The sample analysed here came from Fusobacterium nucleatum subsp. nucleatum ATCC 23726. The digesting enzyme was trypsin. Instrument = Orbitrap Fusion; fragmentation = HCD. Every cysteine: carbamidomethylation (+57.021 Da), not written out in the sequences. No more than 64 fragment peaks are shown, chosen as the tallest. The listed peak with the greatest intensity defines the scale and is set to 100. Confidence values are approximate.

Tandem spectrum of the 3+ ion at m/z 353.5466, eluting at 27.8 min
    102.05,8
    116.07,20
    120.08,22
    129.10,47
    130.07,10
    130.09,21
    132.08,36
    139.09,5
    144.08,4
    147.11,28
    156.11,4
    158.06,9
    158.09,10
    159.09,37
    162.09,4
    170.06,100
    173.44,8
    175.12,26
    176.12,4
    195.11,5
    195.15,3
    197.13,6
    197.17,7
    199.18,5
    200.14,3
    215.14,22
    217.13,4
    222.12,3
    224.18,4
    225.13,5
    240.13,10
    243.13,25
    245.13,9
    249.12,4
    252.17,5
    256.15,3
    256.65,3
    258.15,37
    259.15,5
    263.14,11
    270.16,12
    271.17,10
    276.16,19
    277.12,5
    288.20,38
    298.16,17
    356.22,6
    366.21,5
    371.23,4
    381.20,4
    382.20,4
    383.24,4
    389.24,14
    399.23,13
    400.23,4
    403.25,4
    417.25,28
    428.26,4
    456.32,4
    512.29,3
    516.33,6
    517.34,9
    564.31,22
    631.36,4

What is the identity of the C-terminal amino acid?
K, that is, lysine.

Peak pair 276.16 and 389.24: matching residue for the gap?
Taking the difference yields 113.08, in agreement with leucine or isoleucine (L/I), residue mass 113.08.

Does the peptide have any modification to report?
No reportable modification.

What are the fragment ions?
147.11 y1 +K | 276.16 y2 +E | 389.24 y3 +I | 631.36 y5 +EI | 158.09 b2²⁺ +WK | 428.26 b3 +I | 129.10 y1-H2O | 130.09 y1-NH3 | 258.15 y2-H2O | 371.23 y3-H2O | 298.16 b2-NH3 | 383.24 b6-H2O²⁺ | 356.22 int(IEI) | 102.05 E immonium | 159.09 W immonium

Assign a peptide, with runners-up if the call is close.
WKIEIIEK (prob. 0.98)

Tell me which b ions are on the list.
b2 and b3.